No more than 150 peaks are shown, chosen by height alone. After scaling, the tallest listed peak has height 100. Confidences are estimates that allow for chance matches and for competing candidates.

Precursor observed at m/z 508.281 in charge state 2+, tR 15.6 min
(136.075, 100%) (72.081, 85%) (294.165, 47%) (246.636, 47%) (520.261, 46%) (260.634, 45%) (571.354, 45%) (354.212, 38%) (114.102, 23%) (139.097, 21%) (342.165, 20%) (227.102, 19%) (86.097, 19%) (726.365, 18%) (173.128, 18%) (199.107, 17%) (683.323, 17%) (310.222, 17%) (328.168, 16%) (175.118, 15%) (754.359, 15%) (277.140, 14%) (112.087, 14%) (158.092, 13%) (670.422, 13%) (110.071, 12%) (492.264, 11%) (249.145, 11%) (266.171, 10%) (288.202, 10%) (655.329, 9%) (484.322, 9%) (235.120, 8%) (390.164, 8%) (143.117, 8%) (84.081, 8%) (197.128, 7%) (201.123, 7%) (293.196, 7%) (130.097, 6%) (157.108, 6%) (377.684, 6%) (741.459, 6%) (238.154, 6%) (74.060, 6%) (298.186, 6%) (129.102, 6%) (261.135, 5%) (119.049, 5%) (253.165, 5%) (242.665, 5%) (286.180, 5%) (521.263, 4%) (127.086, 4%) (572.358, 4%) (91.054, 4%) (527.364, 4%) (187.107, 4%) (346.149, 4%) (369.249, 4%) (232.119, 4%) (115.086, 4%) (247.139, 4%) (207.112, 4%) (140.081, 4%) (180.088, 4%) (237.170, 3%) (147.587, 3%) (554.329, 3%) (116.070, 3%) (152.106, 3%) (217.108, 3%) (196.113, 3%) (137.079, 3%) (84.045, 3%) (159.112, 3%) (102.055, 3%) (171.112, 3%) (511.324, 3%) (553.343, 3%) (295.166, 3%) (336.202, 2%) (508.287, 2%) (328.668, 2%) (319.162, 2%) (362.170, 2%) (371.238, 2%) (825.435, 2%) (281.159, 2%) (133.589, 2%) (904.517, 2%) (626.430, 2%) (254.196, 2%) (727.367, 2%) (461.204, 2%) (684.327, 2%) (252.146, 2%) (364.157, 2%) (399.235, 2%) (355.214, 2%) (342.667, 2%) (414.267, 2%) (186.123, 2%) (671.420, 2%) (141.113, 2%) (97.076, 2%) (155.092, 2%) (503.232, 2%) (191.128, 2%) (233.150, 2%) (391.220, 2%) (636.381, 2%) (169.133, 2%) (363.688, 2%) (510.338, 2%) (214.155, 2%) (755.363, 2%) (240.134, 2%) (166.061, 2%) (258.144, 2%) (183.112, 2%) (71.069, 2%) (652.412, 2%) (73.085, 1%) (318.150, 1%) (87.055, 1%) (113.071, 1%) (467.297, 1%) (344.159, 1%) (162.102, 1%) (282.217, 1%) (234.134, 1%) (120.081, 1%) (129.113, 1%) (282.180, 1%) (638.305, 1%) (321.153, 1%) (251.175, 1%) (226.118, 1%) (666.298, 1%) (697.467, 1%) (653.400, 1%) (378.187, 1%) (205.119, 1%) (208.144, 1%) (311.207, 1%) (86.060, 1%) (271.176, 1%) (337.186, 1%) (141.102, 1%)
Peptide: unassigned

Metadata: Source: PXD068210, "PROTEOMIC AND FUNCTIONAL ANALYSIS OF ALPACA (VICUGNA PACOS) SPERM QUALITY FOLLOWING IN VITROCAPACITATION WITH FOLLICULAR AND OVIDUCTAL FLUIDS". The analysed material came from Vicugna pacos. Conditions of this sample: material: follicular fluid; time: preovulatory (7-9 mm follicles). Enzymatic digestion was performed using trypsin. Spectra were acquired by HCD fragmentation; the instrument was Q Exactive.